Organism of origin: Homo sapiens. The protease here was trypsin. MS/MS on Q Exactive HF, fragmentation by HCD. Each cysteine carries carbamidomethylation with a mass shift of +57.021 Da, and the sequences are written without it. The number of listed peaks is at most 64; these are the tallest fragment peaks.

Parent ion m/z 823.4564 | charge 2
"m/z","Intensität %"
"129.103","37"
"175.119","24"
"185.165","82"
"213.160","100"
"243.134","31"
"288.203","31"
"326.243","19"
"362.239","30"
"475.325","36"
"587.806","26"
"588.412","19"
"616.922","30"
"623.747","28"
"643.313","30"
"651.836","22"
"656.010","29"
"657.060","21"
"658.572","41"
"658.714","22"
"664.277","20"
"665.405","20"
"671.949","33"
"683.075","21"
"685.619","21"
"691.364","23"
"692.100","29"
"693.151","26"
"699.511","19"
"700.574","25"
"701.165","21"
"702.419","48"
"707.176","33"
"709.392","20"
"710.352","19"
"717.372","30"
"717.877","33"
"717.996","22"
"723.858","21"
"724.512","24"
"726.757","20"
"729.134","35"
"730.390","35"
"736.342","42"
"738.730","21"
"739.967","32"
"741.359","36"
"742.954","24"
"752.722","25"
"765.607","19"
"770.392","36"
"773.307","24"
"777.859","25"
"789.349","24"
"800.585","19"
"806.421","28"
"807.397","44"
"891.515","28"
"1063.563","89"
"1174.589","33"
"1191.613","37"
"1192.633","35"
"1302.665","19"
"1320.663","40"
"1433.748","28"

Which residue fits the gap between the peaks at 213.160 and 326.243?
The observed gap, 113.083, agrees with the residue mass of leucine or isoleucine (L/I), 113.084.

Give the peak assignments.
ion	m/z
y3 +SKK	362.24
y4 +L	475.33
y5 +I	588.41
y8 +SSE	891.52
y10 +GD	1063.56
y11 +Q	1191.61
y12 +E	1320.66
y13 +L	1433.75
y13++	717.37
b2 +LV	213.16
b3 +L	326.24
y1-H2O	129.10
y11-NH3	1174.59
y11-NH3++	587.81
y12-H2O++	651.84
a2	185.17
y13++ 13C	717.88

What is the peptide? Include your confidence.
LVLEQGDSSEILSKK
Est. probability: 99%
Alternatives: none found